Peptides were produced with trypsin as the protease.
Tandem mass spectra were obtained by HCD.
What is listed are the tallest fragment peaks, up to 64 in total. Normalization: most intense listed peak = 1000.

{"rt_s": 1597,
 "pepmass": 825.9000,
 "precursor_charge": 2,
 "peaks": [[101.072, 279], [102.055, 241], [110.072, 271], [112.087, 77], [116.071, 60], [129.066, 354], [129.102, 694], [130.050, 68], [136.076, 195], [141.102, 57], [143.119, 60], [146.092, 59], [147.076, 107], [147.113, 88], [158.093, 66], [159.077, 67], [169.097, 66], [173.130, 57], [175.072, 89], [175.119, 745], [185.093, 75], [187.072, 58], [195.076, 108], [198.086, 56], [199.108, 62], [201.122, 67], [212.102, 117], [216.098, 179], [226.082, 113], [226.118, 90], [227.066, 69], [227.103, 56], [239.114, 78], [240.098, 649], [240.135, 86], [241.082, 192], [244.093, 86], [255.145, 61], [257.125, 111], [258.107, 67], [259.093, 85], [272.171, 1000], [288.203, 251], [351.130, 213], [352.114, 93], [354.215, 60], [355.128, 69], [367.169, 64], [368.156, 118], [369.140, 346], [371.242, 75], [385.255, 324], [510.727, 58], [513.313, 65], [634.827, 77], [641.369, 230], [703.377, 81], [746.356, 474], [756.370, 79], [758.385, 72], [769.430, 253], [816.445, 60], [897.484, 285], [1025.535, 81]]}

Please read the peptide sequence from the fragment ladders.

At charge 2+, a precursor m/z of 825.9000 gives a neutral mass of 1649.785 Da.

y series | from C-terminus | start H2O + H+ (19.018):
y1 175.119: +156.101 = R
y2 272.171: +97.052 = P
y3 385.255: +113.084 = L/I
y4 513.313: +128.058 = Q
y5 641.369: +128.056 = Q
y6 769.430: +128.061 = Q
y7 897.484: +128.054 = Q
y8 1025.535: +128.051 = Q
Gap from the last y ion to MH+: 625.26 = residues not identified by this step

The b series goes from the N-terminus, and its starting value is a proton (1.007):
b ion 240.098: +239.091 = residues not identified by this step
b ion 369.140: +129.042 = E

b 369.140 plus y 1025.535 differs from the neutral mass plus two protons by 257.12 = possibly A + W, or E + K (order not shown)

Combined: [239.091]E[257.12]QQQQQLPR. These steps give only the mass of each gap. Each L may be isoleucine.

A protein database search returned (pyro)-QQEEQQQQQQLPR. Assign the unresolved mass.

Gap 239.091 -> (pyro)-QQ (239.091)
Gap 257.12 -> EQ (257.101)
The whole peptide comes to 1649.776 Da, against 1649.785 measured.

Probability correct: 90%
Annotation: 101.07 -> immonium Q; 102.06 -> immonium E; 112.09 -> immonium R-NH3; 158.09 -> y1-NH3; 175.12 -> y1; 212.10 -> a2; 240.10 -> b2; 241.08 -> int(EE-H2O); 255.15 -> y2-NH3; 257.13 -> int(QQ); 258.11 -> int(QE); 259.09 -> int(EE); 272.17 -> y2; 351.13 -> b3-H2O; 352.11 -> b3-NH3; 369.14 -> b3; 385.26 -> y3; 513.31 -> y4; 641.37 -> y5; 769.43 -> y6; 897.48 -> y7; 1025.54 -> y8